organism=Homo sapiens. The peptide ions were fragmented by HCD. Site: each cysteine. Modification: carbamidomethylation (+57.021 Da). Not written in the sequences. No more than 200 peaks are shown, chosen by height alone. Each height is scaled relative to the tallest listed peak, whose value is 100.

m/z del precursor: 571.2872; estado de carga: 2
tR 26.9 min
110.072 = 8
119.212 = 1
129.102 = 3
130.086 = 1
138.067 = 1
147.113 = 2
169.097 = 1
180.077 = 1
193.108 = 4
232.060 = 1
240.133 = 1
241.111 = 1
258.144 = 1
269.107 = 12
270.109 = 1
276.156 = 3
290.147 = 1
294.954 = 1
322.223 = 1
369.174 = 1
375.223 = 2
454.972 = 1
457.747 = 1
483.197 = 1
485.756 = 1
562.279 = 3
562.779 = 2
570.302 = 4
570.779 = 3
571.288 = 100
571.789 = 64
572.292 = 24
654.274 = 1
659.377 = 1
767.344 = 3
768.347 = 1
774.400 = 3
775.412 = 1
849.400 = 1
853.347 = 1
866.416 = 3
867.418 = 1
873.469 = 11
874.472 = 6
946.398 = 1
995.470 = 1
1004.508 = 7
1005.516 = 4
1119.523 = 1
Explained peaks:
147.113,y1 +K
276.156,y2 +E
375.223,y3 +V
659.377,y6 +NGI
774.400,y7 +D
873.469,y8 +V
1004.508,y9 +M
269.107,b2 +HM
483.197,b4 +VD
654.274,b6 +NG
767.344,b7 +I
866.416,b8 +V
995.470,b9 +E
129.102,y1-H2O
130.086,y1-NH3
258.144,y2-H2O
849.400,b8-NH3
241.111,a2
562.279,precursor-H2O 2+
571.288,precursor 2+
110.072,Imm-H
270.109,b2 iso1
562.779,precursor-H2O 2+ iso1
571.789,precursor 2+ iso1
572.292,precursor 2+ iso2
768.347,b7 iso1
867.418,b8 iso1
874.472,y8 iso1
1005.516,y9 iso1
Proposed peptides: {"HMVDNGIVEK": 0.99}
Formula: C48H80N14O16S | Protein: Rap1 GTPase-GDP dissociation stimulator 1 (RAP1GDS1, P52306) | Residues: 352-361 | Measured neutral mass: 1140.560 Da | Residues whose order the peaks leave open: N5-G6